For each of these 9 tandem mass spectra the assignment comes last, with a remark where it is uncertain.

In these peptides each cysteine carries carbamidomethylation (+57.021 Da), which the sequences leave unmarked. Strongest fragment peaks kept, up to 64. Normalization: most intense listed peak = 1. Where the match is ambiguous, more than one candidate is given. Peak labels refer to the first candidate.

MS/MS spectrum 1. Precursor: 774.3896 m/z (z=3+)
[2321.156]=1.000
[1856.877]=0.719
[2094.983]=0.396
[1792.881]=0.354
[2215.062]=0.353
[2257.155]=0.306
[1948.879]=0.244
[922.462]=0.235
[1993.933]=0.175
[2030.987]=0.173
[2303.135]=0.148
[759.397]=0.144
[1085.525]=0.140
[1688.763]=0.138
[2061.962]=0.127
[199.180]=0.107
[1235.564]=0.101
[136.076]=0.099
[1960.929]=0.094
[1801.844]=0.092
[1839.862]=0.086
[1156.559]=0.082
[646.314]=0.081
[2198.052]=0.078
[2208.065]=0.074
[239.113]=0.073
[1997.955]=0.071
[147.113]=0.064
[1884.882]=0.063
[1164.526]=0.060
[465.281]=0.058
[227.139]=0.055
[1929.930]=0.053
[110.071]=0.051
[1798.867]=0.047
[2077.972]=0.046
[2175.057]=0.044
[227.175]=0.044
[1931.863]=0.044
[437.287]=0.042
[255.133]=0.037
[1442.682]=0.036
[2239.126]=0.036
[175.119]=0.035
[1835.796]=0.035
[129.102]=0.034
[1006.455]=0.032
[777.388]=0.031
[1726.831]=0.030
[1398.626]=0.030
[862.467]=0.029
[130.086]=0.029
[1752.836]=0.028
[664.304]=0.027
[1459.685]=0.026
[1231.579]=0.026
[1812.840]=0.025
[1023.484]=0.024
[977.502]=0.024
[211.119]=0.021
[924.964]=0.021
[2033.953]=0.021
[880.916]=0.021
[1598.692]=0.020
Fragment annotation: none made
Candidates, best first: unassigned

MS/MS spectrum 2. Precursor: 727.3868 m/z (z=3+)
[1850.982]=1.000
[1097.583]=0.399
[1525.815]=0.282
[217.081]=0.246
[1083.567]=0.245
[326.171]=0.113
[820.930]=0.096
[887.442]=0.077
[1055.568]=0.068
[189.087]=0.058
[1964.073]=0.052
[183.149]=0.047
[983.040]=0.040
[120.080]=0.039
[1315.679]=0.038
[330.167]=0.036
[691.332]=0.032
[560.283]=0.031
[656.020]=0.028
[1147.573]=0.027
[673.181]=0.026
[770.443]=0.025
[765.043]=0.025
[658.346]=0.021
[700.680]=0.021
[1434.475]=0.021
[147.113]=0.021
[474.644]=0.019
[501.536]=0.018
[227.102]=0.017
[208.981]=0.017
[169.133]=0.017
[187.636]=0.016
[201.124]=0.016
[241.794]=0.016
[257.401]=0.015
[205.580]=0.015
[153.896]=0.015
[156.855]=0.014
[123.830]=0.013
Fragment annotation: {"147.113": "y1", "770.443": "y7", "560.283": "y10++", "1315.679": "y12", "658.346": "y12++", "1525.815": "y14", "820.930": "y15++", "1850.982": "y17", "1964.073": "y18", "217.081": "b2", "330.167": "b3", "189.087": "a2", "326.171": "internal-PLD"}
Candidates, best first:
- SELPLDPLPVPTEEGNPLLK and a sodium ion in place of a proton (+21.982 Da), position not fixed by the fragments: 0.40

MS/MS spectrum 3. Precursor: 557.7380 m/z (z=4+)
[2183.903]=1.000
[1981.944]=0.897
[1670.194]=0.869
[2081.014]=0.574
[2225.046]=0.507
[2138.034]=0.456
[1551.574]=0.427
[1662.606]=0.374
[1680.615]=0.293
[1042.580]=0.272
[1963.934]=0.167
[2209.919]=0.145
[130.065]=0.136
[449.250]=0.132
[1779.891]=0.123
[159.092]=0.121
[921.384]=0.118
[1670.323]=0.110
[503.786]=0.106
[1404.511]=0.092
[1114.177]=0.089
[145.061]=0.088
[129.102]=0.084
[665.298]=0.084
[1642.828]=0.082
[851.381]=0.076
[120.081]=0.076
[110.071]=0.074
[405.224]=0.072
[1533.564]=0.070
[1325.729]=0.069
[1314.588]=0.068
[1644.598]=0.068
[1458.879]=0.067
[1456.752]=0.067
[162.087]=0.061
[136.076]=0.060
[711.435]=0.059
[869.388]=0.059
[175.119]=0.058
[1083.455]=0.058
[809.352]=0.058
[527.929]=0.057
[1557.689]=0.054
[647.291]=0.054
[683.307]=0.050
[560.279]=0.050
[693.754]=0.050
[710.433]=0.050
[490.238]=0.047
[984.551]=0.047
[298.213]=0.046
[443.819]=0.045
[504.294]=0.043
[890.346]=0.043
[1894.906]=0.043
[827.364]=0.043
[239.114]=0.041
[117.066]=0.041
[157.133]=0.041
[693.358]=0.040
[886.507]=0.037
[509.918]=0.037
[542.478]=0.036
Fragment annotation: {"1404.511": "y11", "1551.574": "y12", "1680.615": "y13", "890.346": "y14++", "239.114": "b2", "449.250": "b4", "693.754": "y11-H2O++", "1533.564": "y12-H2O", "1662.606": "y13-H2O", "110.071": "immonium H", "120.081": "immonium F"}
Candidates, best first:
- HTPLVEFEEEESDKRESE plus a calcium ion in place of two protons (+37.947 Da), site not determined: 0.30

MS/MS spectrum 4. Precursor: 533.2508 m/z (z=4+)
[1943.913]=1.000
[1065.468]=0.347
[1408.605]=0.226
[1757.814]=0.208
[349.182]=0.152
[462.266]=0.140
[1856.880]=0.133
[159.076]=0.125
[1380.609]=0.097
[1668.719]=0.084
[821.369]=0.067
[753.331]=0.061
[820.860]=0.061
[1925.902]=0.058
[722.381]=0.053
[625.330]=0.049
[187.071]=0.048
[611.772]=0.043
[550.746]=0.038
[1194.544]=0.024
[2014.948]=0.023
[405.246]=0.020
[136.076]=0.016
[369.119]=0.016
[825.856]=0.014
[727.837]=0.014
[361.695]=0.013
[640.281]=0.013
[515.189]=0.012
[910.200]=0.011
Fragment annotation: {"349.182": "y3", "462.266": "y4", "625.330": "y5", "722.381": "y6", "361.695": "y6++", "1757.814": "y15", "1856.880": "y16", "1943.913": "y17", "2014.948": "y18", "187.071": "b2", "1408.605": "b13", "1668.719": "b15", "1925.902": "y17-H2O", "159.076": "a2", "1380.609": "a13", "136.076": "immonium Y"}
Candidates, best first:
- DASVAEAWLLGQEPYLSSR with a calcium ion in place of two protons (+37.947 Da); the site is not settled: 0.40

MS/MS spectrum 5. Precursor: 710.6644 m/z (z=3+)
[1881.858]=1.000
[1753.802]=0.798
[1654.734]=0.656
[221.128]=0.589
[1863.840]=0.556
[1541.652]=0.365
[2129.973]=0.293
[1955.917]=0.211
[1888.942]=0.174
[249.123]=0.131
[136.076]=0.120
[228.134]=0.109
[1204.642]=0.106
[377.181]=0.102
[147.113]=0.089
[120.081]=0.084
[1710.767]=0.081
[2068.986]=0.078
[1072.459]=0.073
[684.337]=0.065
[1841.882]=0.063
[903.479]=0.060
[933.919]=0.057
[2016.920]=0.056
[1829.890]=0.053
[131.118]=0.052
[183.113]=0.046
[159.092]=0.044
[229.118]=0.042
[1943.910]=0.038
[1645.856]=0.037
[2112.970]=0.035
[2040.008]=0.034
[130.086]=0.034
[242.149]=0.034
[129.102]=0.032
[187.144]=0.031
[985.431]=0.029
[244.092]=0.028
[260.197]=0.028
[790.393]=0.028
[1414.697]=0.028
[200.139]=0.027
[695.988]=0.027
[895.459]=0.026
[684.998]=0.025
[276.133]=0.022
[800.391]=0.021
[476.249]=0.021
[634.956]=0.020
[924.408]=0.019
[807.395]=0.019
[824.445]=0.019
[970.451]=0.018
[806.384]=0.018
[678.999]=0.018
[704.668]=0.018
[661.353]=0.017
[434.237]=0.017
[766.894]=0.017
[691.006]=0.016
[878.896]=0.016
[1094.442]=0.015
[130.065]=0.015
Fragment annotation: none made
Candidates, best first: no reliable match

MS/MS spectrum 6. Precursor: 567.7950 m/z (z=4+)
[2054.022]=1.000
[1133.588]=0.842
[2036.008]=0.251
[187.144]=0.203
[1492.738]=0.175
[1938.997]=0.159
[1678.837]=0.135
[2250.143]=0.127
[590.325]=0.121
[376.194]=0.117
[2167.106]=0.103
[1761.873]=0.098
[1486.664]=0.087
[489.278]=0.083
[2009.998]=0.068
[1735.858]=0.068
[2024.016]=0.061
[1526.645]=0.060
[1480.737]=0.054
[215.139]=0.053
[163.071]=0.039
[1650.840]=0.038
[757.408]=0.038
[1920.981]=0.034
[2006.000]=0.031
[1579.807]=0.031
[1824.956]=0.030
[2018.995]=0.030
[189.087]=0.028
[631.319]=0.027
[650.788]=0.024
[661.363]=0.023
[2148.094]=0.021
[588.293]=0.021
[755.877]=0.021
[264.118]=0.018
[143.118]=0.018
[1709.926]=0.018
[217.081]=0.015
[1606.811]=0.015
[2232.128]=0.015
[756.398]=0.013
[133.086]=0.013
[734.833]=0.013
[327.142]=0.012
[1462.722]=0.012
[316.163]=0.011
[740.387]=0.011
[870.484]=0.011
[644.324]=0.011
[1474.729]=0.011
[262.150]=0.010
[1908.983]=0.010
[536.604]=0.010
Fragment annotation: none made
Candidates, best first: no reliable match

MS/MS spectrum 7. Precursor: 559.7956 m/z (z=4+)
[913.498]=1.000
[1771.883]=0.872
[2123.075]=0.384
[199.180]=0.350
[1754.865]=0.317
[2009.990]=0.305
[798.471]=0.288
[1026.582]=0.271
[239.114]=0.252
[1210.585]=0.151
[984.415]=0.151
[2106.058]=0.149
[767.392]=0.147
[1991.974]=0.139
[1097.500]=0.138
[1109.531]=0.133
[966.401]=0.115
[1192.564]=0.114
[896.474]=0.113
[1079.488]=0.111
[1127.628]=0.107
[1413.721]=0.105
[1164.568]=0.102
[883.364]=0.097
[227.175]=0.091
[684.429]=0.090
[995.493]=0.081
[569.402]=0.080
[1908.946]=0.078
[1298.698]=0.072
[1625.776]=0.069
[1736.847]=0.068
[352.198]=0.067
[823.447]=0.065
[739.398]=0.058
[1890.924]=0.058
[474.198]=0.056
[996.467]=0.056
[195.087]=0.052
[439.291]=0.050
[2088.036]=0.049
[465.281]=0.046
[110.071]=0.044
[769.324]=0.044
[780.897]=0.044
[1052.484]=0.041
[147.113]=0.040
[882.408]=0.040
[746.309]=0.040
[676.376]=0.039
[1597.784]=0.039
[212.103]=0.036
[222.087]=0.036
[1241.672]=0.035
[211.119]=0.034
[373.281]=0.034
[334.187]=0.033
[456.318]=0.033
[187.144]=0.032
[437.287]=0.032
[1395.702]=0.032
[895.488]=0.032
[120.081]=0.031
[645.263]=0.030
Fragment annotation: none made
Candidates, best first: no peptide assigned

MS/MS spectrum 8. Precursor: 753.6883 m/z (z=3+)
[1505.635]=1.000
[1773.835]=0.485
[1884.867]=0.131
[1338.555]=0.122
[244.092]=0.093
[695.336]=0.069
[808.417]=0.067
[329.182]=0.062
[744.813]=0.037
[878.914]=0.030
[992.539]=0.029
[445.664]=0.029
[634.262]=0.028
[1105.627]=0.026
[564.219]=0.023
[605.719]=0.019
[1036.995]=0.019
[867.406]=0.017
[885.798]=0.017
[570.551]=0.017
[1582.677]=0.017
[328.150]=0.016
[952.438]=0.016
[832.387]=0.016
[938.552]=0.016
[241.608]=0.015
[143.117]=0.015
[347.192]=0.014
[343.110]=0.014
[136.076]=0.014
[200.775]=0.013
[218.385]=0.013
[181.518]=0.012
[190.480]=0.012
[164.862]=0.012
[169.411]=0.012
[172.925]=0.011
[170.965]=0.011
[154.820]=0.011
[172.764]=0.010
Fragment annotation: {"347.192": "y3", "695.336": "y6", "808.417": "y7", "992.539": "y9", "1105.627": "y10", "1773.835": "y16", "1036.995": "y19++", "244.092": "b3", "1338.555": "b13", "329.182": "y3-H2O", "878.914": "y16-NH3++", "1884.867": "y17-H2O", "136.076": "immonium Y"}
Candidates, best first:
- DAGIEPGPDTYLALLNAYAEK with a calcium ion in place of two protons (+37.947 Da); the site is not settled: 0.40

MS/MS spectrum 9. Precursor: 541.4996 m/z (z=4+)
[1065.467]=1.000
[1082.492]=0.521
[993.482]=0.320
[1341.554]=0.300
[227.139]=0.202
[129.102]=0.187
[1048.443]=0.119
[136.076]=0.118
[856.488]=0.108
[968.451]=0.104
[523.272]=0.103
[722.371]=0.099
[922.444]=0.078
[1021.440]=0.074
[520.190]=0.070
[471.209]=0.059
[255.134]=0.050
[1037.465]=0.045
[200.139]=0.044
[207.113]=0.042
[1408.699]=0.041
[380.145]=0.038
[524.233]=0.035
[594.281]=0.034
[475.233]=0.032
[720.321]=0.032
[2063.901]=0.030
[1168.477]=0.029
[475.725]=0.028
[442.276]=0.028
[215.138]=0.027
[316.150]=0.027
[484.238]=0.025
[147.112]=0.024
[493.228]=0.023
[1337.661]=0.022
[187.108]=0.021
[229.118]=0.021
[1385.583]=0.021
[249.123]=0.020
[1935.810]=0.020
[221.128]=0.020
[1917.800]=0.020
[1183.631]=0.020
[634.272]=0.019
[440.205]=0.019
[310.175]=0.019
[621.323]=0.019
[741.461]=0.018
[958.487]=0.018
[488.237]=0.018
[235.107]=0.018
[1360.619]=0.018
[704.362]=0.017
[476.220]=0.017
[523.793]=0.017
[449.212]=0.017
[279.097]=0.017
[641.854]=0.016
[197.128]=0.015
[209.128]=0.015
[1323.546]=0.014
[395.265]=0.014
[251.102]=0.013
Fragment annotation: {"147.112": "y1", "1935.810": "y17", "2063.901": "y18", "129.102": "y1-H2O", "1917.800": "y17-H2O"}
Candidates, best first:
- VKLDHDGAILDVDEDDVEK and a calcium ion in place of two protons (+37.947 Da), position not fixed by the fragments: 0.35

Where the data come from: Biological source: Homo sapiens. Digestion was done with trypsin. MS/MS acquired on Orbitrap Fusion Lumos. Processing: isotope clusters collapsed and converted to charge 1; other peaks left as measured.